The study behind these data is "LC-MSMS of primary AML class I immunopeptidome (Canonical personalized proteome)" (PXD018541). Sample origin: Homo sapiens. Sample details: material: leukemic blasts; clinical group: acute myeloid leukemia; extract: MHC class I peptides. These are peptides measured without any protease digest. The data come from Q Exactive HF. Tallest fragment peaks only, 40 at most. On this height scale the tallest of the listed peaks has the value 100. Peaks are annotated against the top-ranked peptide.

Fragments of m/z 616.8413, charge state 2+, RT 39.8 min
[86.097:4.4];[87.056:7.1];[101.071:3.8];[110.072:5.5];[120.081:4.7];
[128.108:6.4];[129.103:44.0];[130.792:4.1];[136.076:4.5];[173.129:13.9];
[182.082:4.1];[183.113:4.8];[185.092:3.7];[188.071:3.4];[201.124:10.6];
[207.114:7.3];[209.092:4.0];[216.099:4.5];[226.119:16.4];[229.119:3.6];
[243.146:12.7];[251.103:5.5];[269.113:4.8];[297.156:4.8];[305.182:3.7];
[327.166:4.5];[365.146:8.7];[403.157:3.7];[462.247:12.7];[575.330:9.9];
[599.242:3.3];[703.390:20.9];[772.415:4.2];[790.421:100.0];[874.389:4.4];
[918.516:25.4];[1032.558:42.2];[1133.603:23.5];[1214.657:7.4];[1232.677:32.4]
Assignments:
- Imm-L/I, 86.097
- Imm-N, 87.056
- Imm-Q, 101.071
- a2, 173.129
- b2-H2O, 183.113
- b2, 201.124
- internal TN, 216.099
- internal NK, 243.146
- b3-H2O, 297.156
- y3, 462.247
- y4, 575.330
- y5, 703.390
- y6-H2O, 772.415
- y6, 790.421
- y7, 918.516
- y8, 1032.558
- y9, 1133.603
- p, 1232.677
Shortlist:
1) VTNKSQIRTW (prob. 99%)
Mods: none | Explained intensity: 68% | Bond coverage: 7 of 9 | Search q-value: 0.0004 | Organism: Homo sapiens